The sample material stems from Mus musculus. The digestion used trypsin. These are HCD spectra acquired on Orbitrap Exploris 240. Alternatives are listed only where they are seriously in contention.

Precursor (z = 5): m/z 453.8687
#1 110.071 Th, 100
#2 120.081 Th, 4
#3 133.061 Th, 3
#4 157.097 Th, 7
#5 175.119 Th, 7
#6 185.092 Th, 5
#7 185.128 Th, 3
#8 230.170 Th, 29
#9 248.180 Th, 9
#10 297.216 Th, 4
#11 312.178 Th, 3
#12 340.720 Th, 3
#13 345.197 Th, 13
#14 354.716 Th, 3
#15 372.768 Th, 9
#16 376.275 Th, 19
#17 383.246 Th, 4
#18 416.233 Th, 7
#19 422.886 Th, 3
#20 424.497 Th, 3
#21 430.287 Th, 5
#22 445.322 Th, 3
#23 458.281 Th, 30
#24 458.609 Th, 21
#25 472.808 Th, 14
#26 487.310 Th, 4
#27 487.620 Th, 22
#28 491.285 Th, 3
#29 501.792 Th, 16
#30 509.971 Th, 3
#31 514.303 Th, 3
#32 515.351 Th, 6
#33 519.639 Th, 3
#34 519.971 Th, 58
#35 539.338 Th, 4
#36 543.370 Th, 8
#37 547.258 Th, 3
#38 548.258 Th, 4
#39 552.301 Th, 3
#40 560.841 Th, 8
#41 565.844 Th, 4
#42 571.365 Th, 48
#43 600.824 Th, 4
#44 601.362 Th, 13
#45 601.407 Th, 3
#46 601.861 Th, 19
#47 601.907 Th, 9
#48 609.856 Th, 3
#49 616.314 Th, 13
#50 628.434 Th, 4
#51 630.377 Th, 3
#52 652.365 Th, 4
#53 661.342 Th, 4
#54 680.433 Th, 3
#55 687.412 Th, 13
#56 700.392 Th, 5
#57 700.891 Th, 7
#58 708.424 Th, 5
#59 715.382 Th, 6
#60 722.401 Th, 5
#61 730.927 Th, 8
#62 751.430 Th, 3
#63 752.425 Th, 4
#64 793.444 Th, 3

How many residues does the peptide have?
13 residues.

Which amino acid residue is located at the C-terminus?
Lysine, written K.

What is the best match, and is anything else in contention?
[TMT6plex]-DLLHPSPEEEK[TMT6plex]RK[TMT6plex] (confident)

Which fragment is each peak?
H immonium 110.071, internal-PS-CO 157.097, internal-PS 185.092, cleaved tag 230.170, y3^3 297.216, b1 345.197, b4^2 354.716, y1 376.275, y5^3 383.246, a2 430.287, y3^2 445.322, b2 458.281, y7^3 458.609, internal-EK[TMT6plex] 487.310, y8^3 487.620, y2-NH3 515.351, y9^3 519.971, a3 543.370, b3 571.365, y6-NH3^2 630.377, a4 680.433, y7^2 687.412, b4 708.424, y8^2 730.927

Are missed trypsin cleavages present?
Yes; the enzyme missed 2, after K11 and R12.